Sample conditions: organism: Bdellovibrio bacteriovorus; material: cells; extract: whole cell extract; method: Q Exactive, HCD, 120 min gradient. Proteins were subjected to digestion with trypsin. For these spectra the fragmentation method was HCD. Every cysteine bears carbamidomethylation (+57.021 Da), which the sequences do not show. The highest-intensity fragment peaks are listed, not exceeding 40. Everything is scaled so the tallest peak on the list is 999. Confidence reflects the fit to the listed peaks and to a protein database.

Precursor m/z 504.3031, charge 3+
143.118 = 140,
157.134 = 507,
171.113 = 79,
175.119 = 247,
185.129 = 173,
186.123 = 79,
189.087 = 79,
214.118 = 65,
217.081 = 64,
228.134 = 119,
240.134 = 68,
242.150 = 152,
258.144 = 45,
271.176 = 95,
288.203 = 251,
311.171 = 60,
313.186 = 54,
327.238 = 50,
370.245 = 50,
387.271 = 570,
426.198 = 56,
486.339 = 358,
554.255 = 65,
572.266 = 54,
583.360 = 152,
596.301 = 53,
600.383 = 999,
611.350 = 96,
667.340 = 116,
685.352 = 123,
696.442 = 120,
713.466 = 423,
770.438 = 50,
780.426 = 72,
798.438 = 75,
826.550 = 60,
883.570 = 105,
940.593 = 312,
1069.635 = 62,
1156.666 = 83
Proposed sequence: AIGLSEGGLLNVVLR, probability 99%
Calculated mass: 1509.8879 Da
Precursor error: -0.3 ppm
Explained intensity: 93%
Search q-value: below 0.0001
From protein: Large ribosomal subunit protein bL25 (rplY, Q6MJR4)
Identified fragments: 143.12 is internal-IG-CO, 157.13 is a2, 171.11 is internal-IG, 175.12 is y1, 185.13 is b2, 186.12 is internal-NV-CO, 189.09 is internal-SE-CO, 214.12 is internal-NV, 217.08 is internal-SE, 228.13 is internal-LN, 240.13 is internal-GLS-H2O, 242.15 is b3, 258.14 is internal-GLS, 271.18 is y2-NH3, 288.20 is y2, 313.19 is internal-NVV, 370.25 is y3-NH3, 387.27 is y3, 486.34 is y4, 583.36 is y5-NH3, 600.38 is y5, 667.34 is b8-H2O, 685.35 is b8, 696.44 is y6-NH3, 713.47 is y6, 770.44 is a9, 780.43 is b9-H2O, 798.44 is b9, 826.55 is y7, 883.57 is y8, 940.59 is y9, 1069.64 is y10, 1156.67 is y11